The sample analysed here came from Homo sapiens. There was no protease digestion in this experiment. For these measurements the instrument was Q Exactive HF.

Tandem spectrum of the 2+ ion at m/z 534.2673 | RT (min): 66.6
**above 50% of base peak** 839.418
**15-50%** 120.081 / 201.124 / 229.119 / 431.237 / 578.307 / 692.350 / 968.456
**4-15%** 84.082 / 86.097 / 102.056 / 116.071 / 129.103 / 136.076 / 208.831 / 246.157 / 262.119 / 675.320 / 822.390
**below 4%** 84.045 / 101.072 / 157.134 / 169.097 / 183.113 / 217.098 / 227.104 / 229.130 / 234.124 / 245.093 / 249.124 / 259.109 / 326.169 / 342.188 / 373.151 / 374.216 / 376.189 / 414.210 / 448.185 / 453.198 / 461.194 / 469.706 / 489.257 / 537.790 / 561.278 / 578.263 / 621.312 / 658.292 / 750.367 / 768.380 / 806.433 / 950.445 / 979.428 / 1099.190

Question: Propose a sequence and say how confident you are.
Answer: VEFNFGQRA [99%]

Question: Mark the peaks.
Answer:
- 84.045: imm E-H2O
- 101.072: imm Q
- 102.056: imm E
- 120.081: imm F
- 201.124: a2
- 229.119: b2
- 229.130: y2-NH3
- 234.124: internal FN-CO
- 246.157: y2
- 262.119: internal FN
- 342.188: internal GQR
- 374.216: y3
- 376.189: b3
- 414.210: y4-NH3
- 431.237: y4
- 489.257: internal FGQR
- 561.278: y5-NH3
- 578.307: y5
- 675.320: y6-NH3
- 692.350: y6
- 839.418: y7
- 950.445: y8-H2O
- 968.456: y8

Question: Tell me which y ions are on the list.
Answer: y2, y3, y4, y5, y6, y7 and y8.

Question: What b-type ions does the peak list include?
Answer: b2 and b3.